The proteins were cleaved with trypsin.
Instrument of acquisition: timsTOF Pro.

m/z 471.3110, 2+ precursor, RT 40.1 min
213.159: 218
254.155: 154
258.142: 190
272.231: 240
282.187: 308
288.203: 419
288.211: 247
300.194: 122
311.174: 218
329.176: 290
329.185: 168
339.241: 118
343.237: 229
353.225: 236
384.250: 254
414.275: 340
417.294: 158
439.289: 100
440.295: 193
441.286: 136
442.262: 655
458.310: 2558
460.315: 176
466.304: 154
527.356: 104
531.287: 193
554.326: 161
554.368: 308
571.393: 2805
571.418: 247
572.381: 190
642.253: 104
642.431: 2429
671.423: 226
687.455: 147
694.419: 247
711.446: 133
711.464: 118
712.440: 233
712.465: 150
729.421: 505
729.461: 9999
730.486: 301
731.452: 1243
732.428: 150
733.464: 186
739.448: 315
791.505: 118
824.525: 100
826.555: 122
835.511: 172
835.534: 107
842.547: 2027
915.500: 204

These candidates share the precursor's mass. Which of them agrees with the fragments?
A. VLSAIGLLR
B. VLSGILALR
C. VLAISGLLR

Select A (VLSAIGLLR).

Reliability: 0.99
Ions assigned:
y7	729.461
y5	571.393
y4	458.310
y6	642.431
y8	842.547
y2	288.203
y5-NH3	554.368
b4-H2O	353.225
y7-NH3	712.440
b2	213.159
y4-H2O	440.295
int. SAIG	329.185
b5-H2O	466.304
y4-NH3	441.286
y7-H2O	711.446
b3	300.194
y8-H2O	824.525